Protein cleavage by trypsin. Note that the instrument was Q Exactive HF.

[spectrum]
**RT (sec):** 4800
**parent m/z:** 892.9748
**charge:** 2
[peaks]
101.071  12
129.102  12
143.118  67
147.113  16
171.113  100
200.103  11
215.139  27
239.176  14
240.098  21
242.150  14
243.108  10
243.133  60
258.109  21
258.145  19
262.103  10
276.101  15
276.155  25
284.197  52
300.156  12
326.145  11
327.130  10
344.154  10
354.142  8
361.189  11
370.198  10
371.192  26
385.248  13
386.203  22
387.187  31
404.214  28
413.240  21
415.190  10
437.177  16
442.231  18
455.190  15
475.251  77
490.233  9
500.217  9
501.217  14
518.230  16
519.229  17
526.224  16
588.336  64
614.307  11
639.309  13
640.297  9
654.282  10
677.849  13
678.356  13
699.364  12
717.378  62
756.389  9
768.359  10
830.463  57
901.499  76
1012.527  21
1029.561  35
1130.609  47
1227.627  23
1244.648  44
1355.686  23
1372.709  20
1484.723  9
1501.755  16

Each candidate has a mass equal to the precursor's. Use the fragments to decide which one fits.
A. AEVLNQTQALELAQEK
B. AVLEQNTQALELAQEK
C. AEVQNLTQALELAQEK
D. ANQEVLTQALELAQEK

B - AVLEQNTQALELAQEK.

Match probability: 99%
Ion assignments: 101.071 is imm. Q | 129.102 is y1-H2O | 143.118 is a2 | 147.113 is y1 | 171.113 is b2 | 200.103 is int(QA) | 215.139 is int(LE-CO) | 240.098 is int(EQ-H2O) | 243.108 is int(QN) | 243.133 is int(LE) | 258.109 is int(EQ) | 258.145 is y2-H2O | 276.155 is y2 | 284.197 is b3 | 326.145 is int(QNT-H2O) | 344.154 is int(QNT) | 371.192 is int(LEQ) | 386.203 is y3-H2O | 387.187 is y3-NH3 | 404.214 is y3 | 413.240 is b4 | 442.231 is int(QALE) | 475.251 is y4 | 588.336 is y5 | 677.849 is y12-H2O++ | 678.356 is y12-H2O++ isotope | 699.364 is y6-H2O | 717.378 is y6 | 756.389 is b7 | 830.463 is y7 | 901.499 is y8 | 1012.527 is y9-NH3 | 1029.561 is y9 | 1130.609 is y10 | 1227.627 is y11-NH3 | 1244.648 is y11 | 1355.686 is y12-NH3 | 1372.709 is y12 | 1484.723 is y13-NH3 | 1501.755 is y13